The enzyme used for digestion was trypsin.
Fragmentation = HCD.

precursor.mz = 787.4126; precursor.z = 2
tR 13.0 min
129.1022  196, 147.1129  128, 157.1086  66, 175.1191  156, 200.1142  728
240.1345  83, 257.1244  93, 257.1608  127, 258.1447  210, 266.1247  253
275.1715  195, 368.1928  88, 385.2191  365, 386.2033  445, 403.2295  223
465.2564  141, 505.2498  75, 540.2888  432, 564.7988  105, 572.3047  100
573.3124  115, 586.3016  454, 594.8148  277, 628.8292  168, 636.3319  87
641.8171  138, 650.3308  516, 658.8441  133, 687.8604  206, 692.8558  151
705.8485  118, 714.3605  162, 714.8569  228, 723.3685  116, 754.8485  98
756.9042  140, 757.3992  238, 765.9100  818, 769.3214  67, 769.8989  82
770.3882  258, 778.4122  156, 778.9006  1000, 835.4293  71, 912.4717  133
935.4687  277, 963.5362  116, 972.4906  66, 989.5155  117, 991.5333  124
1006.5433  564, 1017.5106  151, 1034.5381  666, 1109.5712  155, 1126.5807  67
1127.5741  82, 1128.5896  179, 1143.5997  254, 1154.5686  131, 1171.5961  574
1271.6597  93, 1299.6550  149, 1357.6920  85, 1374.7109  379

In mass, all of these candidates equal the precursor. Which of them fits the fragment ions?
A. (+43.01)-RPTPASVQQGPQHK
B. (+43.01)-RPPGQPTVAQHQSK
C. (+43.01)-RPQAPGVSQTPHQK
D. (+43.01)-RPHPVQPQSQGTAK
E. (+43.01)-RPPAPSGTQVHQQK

Answer: E

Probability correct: 0.99
Fragment matches:
| m/z | ion |
|---|---|
| 147.1129 | y1 +K |
| 275.1715 | y2 +Q |
| 403.2295 | y3 +Q |
| 540.2888 | y4 +H |
| 1109.5712 | y10 |
| 1374.7109 | y13 +PPA |
| 687.8604 | y13++ |
| 200.1142 | b1 +(+43.01)-R |
| 465.2564 | b4 +PPA |
| 935.4687 | b9 |
| 1034.5381 | b10 +V |
| 1171.5961 | b11 +H |
| 586.3016 | b11++ |
| 1299.6550 | b12 +Q |
| 650.3308 | b12++ |
| 714.3605 | b13++ +Q |
| 129.1022 | y1-H2O |
| 257.1608 | y2-H2O |
| 258.1447 | y2-NH3 |
| 385.2191 | y3-H2O |
| 386.2033 | y3-NH3 |
| 1357.6920 | y13-NH3 |
| 1017.5106 | b10-NH3 |
| 1154.5686 | b11-NH3 |
| 641.8171 | b12-NH3++ |
| 705.8485 | b13-NH3++ |
| 1006.5433 | a10 |
| 1143.5997 | a11 |
| 1271.6597 | a12 |
| 778.4122 | p-H2O++ |
| 778.9006 | p-NH3++ |
| 257.1244 | internal QQ |
| 266.1247 | internal HQ |
| 714.8569 | b13++ iso1 |